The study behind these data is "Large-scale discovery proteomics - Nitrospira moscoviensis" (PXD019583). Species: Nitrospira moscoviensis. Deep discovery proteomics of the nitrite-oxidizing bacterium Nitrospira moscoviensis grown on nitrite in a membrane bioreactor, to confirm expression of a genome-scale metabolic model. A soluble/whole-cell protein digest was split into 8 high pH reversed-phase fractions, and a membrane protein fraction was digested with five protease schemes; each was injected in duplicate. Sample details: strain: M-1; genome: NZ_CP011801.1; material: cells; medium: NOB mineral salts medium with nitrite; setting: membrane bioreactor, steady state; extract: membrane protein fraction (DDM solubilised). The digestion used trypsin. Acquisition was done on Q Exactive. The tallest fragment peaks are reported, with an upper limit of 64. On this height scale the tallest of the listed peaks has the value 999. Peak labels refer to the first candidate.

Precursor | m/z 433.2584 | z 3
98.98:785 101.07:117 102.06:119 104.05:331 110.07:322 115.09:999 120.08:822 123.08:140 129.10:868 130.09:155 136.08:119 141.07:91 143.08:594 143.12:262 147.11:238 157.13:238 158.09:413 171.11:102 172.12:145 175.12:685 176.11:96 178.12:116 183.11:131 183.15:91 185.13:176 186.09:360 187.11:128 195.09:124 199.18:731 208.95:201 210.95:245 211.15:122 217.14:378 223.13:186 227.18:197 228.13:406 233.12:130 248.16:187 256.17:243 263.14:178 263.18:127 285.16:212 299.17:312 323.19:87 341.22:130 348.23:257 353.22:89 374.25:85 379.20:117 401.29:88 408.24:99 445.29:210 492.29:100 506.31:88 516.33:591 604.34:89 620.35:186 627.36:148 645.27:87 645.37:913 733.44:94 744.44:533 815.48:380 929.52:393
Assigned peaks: Imm-E = 102.06; a_2 = 115.09; b_2 = 143.08; y_1-NH3 = 158.09; y_1 = 175.12; b_3 = 256.17; internal NAV = 285.16; internal INA = 299.17; y_6++ = 323.19; internal LIN = 341.22; y_3 = 374.25; y_8++ = 408.24; y_4 = 445.29; y_5 = 516.33; y_6-H2O = 627.36; y_6 = 645.37; y_7 = 744.44; y_8 = 815.48; y_9 = 929.52
Match: AALINAVEAAAKR - 0.99
Error: +1.5 ppm; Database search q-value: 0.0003; Observed mass: 1296.753 Da; Residues the ladder does not order: A11-K12